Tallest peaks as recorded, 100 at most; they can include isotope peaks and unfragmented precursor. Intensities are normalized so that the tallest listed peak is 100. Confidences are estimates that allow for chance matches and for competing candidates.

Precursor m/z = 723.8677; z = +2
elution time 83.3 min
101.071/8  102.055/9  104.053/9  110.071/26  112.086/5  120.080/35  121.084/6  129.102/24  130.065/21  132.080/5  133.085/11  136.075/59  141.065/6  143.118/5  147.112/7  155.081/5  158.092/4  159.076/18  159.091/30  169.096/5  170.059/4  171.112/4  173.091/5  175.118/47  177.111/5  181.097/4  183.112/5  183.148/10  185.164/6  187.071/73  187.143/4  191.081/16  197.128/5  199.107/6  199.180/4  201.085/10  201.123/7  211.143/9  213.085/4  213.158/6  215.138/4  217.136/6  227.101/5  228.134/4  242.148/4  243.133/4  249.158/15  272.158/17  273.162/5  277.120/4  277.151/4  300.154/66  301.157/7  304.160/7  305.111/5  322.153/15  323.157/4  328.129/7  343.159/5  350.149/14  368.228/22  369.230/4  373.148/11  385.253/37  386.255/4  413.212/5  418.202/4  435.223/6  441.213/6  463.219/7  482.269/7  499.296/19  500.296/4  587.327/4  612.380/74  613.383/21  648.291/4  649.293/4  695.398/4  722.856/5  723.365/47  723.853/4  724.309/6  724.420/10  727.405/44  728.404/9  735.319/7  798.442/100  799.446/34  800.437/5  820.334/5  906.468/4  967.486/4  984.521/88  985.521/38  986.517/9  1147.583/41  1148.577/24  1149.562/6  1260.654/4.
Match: GEIYWADLNPIR (almost certain)
Elemental formula: C67H99N17O19
Share of listed intensity explained: 70%
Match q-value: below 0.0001
Protein match: mRNA interferase (NITMOv2_0790, A0A0K2G8G0)
Neutral mass: 1445.721 Da
Residues the ladder does not order: G1-E2, P10-I11
Annotation: 175.118 y1, 385.253 y3, 499.296 y4, 612.380 y5, 727.405 y6, 798.442 y7, 984.521 y8, 1147.583 y9, 187.071 b2, 300.154 b3, 463.219 b4, 649.293 b5, 158.092 y1-NH3, 368.228 y3-NH3, 482.269 y4-NH3, 967.486 y8-NH3, 159.076 a2, 272.158 a3, 435.223 a4, 183.148 internal PI-CO, 211.143 internal PI, 215.138 internal EI-CO, 228.134 internal LN, 243.133 internal EI, 249.158 internal IY-CO, 277.151 internal IY, 322.153 internal YW-CO, 343.159 internal DLN, 350.149 internal YW, 373.148 internal WAD, 102.055 Imm-E, 112.086 Imm-R-NH3, 136.075 Imm-Y, 159.091 Imm-W, 273.162 a3+i, 301.157 b3+i, 323.157 internal YW-CO+i, 369.230 y3-NH3+i, 386.255 y3+i, 500.296 y4+i, 613.383 y5+i, 728.404 y6+i, 799.446 y7+i, 985.521 y8+i, 986.517 y8+2i, 1148.577 y9+i

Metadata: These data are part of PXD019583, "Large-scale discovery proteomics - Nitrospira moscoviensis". The sample comes from Nitrospira moscoviensis. Sample details: run type: fraction series; strain: M-1; genome: NZ_CP011801.1; material: cells; medium: NOB mineral salts medium with nitrite; setting: membrane bioreactor, steady state; extract: soluble protein fraction, high pH reversed-phase fractionated; fraction: high pH fraction 6. Protease for the digest: trypsin. Instrument of acquisition: Q Exactive.